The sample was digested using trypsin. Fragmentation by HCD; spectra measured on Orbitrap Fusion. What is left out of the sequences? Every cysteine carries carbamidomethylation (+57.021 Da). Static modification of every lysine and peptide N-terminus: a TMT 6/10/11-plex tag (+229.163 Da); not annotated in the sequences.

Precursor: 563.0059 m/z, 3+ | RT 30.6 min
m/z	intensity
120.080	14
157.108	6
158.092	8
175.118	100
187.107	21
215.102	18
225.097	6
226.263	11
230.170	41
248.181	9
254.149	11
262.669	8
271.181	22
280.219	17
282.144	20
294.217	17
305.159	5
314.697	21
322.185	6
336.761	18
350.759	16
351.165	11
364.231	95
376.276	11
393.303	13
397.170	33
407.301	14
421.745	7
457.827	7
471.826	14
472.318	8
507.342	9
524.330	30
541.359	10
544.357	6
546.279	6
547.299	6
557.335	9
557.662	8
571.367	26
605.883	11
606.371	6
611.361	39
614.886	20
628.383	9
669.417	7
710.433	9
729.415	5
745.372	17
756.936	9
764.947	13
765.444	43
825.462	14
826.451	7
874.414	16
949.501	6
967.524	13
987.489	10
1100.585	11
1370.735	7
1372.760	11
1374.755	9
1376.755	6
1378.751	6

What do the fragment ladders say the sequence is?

Charge 3+ and m/z 563.0059 put the neutral mass of the precursor at 1685.996 Da.

y ladder from the C-terminus, baseline water + proton = 19.018:
y1 175.118: +156.100 = R
y2 322.185: +147.067 = F
y4 546.279: +224.094 = maybe H + S; order not shown
y6 745.372: +199.093 = maybe A + Q; order not shown
y7 874.414: +129.042 = E
y8 987.489: +113.075 = L/I
y9 1100.585: +113.096 = L/I
From: last y ion; to: whole peptide (MH+); difference: 586.42 = K(+229.16) with the terminal +229.16

What the steps support is KLLE[199.093 Da][224.094 Da]FR; they leave the rest open. Leu and Ile weigh the same, so both are written L.

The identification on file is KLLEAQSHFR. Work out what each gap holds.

199.093 = AQ (calculated 199.096)
224.094 = SH (calculated 224.091)
The peptide's calculated mass is 1685.998 Da.

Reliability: very high
What each peak is:
  120.080 F immonium
  157.108 y1-18
  158.092 y1-17
  175.118 y1
  230.170 tag ion
  294.217 b1^2+
  305.159 y2-17
  322.185 y2
  350.759 b2^2+
  407.301 b3^2+
  471.826 b4^2+
  507.342 b5^2+
  546.279 y4
  557.335 parent-17^3+
  571.367 b6^2+
  605.883 b7-18^2+
  606.371 b7-17^2+
  614.886 b7^2+
  745.372 y6
  756.936 b9^2+
  874.414 y7
  987.489 y8
  1100.585 y9